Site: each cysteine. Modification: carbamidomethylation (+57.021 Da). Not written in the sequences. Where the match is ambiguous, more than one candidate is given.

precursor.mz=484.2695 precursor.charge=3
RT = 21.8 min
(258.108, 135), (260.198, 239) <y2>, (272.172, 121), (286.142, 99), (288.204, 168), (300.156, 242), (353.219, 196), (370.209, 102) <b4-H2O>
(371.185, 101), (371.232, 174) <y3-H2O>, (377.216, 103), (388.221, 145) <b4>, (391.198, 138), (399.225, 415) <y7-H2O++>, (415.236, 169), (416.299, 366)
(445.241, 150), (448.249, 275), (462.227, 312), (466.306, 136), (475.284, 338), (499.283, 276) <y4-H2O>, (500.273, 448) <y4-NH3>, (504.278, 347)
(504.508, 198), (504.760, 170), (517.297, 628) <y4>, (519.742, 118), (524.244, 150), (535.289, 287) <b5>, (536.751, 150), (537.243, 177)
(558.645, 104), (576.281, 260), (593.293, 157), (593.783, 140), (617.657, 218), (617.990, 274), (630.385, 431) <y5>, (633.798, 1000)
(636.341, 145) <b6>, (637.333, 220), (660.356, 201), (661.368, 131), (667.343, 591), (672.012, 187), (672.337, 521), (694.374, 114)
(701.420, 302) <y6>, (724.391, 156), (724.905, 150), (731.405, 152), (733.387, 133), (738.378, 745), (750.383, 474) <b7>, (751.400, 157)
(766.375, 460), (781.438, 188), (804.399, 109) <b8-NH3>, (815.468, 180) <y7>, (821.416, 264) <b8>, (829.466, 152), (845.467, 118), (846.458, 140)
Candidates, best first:
1. KGTTFTNAIQEIK | 99%
Elemental formula: C64H107N17O21
Theoretical neutral mass: 1449.7827 Da
Error: +2.7 ppm
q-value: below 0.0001
Observed mass: 1449.787 Da

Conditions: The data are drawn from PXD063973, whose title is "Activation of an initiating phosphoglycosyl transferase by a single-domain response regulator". The sample is from Myxococcus xanthus DK 1622. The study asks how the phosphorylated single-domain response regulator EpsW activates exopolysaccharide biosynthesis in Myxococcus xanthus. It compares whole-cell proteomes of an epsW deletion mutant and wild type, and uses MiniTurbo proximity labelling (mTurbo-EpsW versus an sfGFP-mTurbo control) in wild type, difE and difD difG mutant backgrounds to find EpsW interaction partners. Recorded for this sample: strain: DK1622 background; material: cells. Proteins were digested with trypsin. Spectra were acquired by HCD fragmentation; the instrument was Orbitrap Exploris 480.